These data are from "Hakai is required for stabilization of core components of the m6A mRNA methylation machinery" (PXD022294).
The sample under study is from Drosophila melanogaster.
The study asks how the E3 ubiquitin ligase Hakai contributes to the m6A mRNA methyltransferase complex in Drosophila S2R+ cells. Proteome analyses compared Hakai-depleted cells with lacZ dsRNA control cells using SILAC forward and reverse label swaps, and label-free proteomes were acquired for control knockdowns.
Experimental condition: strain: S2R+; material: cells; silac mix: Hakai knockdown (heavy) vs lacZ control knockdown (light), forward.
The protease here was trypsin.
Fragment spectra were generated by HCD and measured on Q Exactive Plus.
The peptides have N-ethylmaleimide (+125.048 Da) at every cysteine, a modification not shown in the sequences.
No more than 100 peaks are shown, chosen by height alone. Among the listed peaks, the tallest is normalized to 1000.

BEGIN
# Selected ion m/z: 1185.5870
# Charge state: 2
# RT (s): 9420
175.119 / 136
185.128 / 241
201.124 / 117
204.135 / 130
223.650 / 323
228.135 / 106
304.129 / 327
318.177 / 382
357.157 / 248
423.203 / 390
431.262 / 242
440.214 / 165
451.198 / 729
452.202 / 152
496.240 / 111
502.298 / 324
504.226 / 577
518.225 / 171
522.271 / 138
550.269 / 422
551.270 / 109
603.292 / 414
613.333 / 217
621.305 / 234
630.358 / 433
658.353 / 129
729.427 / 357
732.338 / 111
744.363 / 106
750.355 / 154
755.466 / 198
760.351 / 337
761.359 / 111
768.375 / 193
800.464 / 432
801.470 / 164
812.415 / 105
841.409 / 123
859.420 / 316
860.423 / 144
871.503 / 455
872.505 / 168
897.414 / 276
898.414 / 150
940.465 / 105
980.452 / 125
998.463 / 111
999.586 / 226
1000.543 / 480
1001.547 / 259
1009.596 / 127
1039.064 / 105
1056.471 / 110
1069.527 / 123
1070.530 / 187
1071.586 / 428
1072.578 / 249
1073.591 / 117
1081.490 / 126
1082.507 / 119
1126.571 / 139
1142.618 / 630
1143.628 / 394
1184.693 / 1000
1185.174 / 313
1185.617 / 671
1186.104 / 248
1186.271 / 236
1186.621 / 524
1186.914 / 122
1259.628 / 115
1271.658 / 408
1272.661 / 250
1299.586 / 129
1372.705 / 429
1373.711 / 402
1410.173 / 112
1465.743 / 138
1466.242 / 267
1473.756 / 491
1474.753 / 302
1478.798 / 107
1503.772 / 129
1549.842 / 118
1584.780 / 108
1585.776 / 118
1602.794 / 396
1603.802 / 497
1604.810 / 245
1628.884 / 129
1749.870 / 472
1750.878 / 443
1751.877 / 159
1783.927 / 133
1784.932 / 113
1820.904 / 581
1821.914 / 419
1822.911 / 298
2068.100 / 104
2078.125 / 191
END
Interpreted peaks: 204.14 y2, 318.18 y3, 431.26 y4, 502.30 y5, 630.36 y6, 729.43 y7, 800.46 y8, 871.50 y9, 1000.54 y10, 1071.59 y11, 1142.62 y12, 1271.66 y13, 1372.71 y14, 1473.76 y15, 1602.79 y16, 1749.87 y17, 1820.90 y18, 304.13 b3, 451.20 b4, 550.27 b5, 621.31 b6, 768.38 b7, 897.41 b8, 998.46 b9, 1299.59 b12, 613.33 y6-17, 1584.78 y16-18, 1585.78 y16-17, 603.29 b6-18, 750.36 b7-18, 980.45 b9-18, 1081.49 b10-18, 423.20 a4, 522.27 a5, 185.13 int(AL), 228.14 int(VQ), 452.20 b4+i, 551.27 b5+i, 801.47 y8+i, 872.51 y9+i, 898.41 b8+i, 1001.55 y10+i, 1143.63 y12+i, 1272.66 y13+i, 1373.71 y14+i, 1474.75 y15+i, 1603.80 y16+i, 1604.81 y16+2i, 1750.88 y17+i, 1751.88 y17+2i, 1821.91 y18+i, 1822.91 y18+2i
Best match: [Acetyl]-GFGFVAFETTEAAEAAVQALNGK (medium, 75%); else anything else (very low, 25%)
Observed mass: 2369.159 Da